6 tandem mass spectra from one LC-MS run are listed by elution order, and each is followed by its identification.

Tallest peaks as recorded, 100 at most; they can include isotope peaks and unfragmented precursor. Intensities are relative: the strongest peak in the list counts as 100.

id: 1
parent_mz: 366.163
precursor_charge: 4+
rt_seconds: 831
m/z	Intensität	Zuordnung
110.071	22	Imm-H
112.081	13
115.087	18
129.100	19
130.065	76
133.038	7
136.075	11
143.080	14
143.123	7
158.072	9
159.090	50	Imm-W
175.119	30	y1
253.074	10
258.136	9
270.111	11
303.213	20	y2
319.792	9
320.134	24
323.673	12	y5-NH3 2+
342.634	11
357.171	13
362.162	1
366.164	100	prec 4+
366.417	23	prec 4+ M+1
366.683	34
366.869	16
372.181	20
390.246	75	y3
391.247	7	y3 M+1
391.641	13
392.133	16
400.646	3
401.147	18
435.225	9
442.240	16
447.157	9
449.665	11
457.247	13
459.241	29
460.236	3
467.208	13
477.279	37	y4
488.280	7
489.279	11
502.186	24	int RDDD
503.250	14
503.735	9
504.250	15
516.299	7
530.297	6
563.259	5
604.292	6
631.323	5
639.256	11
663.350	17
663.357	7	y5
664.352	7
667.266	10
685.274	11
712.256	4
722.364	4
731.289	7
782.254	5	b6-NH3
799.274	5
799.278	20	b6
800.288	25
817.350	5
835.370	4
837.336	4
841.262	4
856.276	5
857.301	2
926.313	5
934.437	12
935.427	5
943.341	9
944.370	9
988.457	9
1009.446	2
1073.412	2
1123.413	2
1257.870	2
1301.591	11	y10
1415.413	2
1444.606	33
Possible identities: {"C(cam)HRDDDWSSKR": "high"}
Source protein: Uncharacterized protein (D7J84_26205, A0A9W3VGB9)
Protein positions: 74-84
Order taken from the database: H2-D6

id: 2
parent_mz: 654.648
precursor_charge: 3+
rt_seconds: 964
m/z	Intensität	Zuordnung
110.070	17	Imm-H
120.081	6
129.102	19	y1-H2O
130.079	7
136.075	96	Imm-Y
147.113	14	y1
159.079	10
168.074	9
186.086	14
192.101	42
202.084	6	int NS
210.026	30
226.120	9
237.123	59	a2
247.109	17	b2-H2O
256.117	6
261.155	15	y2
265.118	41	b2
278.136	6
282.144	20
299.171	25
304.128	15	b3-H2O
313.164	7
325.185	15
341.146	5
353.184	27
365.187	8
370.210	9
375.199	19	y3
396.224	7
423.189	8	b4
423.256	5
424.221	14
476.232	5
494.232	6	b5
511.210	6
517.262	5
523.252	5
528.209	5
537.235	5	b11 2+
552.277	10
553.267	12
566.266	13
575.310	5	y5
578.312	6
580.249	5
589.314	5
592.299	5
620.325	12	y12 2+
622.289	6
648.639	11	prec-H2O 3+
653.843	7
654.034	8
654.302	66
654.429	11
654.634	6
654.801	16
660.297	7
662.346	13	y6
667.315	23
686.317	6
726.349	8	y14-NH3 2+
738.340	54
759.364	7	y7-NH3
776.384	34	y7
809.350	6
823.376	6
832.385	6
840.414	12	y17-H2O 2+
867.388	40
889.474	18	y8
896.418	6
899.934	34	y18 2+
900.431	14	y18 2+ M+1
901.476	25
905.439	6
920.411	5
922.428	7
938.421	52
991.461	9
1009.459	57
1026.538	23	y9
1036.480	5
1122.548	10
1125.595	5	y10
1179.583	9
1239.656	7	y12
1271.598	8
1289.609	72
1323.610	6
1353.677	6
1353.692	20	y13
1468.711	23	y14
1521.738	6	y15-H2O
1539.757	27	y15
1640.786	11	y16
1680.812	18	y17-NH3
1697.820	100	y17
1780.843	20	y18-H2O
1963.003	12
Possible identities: {"YTGTADNGGVHINSSINNK": "high"}
Order taken from the database: S15-I16

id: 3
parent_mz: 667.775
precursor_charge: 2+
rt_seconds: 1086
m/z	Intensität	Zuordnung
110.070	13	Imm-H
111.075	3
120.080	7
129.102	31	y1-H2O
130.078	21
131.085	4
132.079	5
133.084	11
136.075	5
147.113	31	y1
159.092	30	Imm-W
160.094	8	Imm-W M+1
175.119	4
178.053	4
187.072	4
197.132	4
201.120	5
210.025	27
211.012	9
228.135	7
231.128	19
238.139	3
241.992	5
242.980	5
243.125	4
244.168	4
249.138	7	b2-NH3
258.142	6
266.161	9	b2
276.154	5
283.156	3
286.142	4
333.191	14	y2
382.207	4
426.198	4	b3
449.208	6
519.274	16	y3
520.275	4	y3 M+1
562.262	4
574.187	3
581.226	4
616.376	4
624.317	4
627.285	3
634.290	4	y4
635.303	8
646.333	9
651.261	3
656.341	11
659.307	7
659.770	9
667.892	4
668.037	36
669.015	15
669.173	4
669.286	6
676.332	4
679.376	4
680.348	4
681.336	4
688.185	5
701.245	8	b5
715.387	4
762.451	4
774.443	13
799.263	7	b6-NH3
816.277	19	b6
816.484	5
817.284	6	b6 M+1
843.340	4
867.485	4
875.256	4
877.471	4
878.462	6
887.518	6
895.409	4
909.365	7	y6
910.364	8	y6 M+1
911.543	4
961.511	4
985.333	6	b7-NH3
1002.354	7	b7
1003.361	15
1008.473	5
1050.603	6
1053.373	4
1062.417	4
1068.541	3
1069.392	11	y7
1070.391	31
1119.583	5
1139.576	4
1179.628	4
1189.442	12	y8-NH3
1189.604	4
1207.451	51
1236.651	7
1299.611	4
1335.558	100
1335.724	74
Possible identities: {"KHC(cam)C(cam)DDWWK": "high"}
Order taken from the database: K1-H2, C4-D5

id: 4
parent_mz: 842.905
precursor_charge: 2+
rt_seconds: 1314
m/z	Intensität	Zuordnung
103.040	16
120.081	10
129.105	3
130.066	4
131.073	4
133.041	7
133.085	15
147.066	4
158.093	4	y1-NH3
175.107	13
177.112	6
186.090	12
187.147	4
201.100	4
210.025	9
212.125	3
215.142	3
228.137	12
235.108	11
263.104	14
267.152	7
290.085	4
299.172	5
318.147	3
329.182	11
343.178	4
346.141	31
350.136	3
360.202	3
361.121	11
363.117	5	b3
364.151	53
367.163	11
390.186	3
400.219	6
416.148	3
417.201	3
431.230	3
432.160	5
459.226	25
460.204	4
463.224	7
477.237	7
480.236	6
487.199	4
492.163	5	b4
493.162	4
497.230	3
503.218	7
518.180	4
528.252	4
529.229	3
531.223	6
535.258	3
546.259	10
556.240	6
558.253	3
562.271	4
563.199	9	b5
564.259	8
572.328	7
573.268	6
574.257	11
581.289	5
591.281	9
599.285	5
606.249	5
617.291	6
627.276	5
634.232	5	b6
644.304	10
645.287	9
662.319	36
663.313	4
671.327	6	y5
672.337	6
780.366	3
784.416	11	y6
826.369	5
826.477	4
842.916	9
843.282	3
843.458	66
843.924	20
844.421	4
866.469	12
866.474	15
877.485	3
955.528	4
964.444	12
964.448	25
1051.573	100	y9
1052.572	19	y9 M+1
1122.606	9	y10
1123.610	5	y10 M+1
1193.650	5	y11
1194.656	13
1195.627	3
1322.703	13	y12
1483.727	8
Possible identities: {"AMC(cam)EAAPGIIHLMDR": "fairly high"}
Order taken from the database: A1-C3, P7-I9, H11-R15

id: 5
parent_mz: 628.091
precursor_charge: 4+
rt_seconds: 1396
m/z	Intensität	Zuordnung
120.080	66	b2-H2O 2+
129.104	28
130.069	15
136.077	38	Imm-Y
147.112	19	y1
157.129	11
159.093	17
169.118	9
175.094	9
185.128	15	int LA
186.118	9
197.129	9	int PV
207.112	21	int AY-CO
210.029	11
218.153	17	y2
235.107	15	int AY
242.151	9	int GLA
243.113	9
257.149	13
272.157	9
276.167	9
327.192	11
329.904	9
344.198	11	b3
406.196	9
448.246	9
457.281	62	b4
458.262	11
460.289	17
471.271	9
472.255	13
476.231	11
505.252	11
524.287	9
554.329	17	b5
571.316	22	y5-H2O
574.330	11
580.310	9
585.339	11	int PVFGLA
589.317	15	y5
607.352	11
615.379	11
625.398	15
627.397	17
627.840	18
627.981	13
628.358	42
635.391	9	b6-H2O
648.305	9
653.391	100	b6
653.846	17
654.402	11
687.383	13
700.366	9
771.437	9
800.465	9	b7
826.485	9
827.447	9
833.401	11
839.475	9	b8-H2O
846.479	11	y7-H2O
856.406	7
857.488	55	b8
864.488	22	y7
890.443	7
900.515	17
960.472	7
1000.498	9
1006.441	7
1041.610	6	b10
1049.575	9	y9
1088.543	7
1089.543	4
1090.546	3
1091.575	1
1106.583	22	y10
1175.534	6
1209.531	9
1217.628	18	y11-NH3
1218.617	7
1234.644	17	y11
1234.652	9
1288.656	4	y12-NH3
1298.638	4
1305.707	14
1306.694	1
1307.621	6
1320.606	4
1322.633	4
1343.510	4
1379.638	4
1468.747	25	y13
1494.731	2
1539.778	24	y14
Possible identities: {"KQSIPVFGLAYAQGNAFKEEIAK": "high"}
Order taken from the database: K1-S3, Y11-A12, N15-A16, F17-K18, E19-I21

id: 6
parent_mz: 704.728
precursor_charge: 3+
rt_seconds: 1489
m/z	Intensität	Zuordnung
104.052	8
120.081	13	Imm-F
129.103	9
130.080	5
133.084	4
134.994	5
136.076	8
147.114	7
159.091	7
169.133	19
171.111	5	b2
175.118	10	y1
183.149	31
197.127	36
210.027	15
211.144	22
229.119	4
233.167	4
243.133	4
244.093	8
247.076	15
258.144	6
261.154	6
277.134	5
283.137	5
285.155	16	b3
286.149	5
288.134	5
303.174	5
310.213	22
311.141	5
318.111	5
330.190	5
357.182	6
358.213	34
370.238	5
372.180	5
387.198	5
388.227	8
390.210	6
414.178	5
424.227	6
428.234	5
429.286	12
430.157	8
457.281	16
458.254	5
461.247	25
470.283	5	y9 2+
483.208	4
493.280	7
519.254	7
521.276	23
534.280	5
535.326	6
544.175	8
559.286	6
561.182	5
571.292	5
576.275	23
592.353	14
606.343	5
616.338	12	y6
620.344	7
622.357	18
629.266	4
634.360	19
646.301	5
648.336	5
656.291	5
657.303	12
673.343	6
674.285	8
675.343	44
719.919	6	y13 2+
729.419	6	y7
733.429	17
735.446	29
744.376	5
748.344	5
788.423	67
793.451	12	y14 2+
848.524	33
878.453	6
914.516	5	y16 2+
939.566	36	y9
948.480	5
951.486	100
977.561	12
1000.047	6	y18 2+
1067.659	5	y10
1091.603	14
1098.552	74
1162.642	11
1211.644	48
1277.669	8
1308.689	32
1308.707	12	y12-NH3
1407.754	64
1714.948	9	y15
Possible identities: {"LGNLEFLEEKPLLGEALAR": "fairly high"}
Order taken from the database: L7-E9, P11-L12, G14-A18

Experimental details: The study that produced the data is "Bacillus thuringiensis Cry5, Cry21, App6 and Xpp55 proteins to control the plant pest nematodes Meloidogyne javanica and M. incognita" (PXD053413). The biological material was derived from Bacillus thuringiensis. The protein sample was treated with trypsin for digestion. Data were collected on TripleTOF 6600.